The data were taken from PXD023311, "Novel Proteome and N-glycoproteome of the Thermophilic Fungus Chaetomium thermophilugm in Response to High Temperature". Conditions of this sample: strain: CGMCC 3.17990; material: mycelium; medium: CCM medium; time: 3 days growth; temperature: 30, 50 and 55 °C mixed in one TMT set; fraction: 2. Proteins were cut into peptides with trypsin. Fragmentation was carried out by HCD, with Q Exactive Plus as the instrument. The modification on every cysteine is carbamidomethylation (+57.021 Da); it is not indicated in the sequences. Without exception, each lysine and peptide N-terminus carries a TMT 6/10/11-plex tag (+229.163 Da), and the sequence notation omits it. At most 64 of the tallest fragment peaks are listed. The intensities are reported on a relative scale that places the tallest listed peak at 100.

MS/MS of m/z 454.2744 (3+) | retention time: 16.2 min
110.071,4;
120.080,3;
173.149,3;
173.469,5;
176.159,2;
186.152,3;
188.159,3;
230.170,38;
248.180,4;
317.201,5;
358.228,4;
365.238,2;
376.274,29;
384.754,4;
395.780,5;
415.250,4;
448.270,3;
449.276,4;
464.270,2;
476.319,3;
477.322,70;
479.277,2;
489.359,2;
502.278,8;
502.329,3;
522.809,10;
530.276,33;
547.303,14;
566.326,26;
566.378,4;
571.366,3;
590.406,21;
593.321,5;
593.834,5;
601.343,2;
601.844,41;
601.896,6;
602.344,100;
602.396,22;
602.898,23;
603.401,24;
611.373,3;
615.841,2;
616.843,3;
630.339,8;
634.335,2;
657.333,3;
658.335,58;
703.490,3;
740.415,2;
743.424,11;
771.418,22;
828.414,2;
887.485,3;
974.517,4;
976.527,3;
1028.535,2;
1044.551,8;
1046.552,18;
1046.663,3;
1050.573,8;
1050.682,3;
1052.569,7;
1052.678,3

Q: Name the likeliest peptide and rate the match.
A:
#1 QGDQLITK, 90%

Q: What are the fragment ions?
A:
230.170 tag ion
358.228 b1+
376.274 y1+
415.250 b2+
448.270 parent-H2O+++
477.322 y2+
502.278 a3+
530.276 b3+
590.406 y3+
630.339 a4+
658.335 b4+
703.490 y4+
743.424 a5+
771.418 b5+

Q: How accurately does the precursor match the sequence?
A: -8.4 ppm, based on a calculated m/z of 454.2782.

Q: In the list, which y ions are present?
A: y1, y2, y3 and y4.

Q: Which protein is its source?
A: 26S proteasome regulatory subunit-like protein (CTHT_0044010, G0S8Z7, Chaetomium thermophilum), residues 472 to 479.

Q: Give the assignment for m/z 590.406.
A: That peak, m/z 590.406, is y3+: the last 3 residues (ITK), charge 1+.